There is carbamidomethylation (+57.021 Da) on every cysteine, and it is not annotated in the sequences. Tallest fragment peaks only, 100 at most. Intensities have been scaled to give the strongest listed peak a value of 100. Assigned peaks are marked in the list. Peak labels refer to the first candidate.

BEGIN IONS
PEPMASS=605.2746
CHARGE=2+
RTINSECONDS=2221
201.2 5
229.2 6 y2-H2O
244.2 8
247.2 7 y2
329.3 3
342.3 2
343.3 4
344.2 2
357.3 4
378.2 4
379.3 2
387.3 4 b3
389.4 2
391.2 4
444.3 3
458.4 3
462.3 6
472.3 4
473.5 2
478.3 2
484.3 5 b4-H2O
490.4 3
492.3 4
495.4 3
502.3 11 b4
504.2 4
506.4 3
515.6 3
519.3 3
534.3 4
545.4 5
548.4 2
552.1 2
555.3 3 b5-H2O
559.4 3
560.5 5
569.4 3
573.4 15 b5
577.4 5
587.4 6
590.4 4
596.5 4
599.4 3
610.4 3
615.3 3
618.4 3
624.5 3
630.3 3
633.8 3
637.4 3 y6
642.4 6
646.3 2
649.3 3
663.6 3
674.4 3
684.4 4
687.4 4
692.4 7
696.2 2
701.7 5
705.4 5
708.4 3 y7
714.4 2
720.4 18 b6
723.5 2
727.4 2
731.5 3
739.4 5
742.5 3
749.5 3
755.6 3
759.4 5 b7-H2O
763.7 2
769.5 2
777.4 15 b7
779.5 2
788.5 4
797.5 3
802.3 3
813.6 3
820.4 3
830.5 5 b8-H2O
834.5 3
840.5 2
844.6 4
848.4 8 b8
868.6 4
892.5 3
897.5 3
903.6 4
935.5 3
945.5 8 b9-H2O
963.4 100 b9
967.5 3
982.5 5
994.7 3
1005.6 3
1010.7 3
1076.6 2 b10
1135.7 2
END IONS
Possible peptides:
1) (pyro)-QFKDAFGADLD: 99%
Mods: cyclisation to pyroglutamate on the N-terminus | Molecular formula: C55H76N12O19 | Cleavages seen: 8 of 10 | Measured neutral mass: 1208.535 Da | Order not shown by the fragments: Q1-K3

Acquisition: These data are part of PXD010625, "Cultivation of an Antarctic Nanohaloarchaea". Sample details: run type: fraction series; organism: Candidatus Nanohaloarchaeum antarcticus with Halorubrum lacusprofundi (enrichment co-culture); material: cells (whole cell protein extract); extract: SDS-PAGE gel slice, in-gel trypsin digest; fraction: gel slice below 52 kDa. The peptides result from digestion with trypsin. Tandem mass spectra were obtained on Orbitrap Fusion Lumos. Fragments were measured at unit resolution, so match them within 0.5 m/z.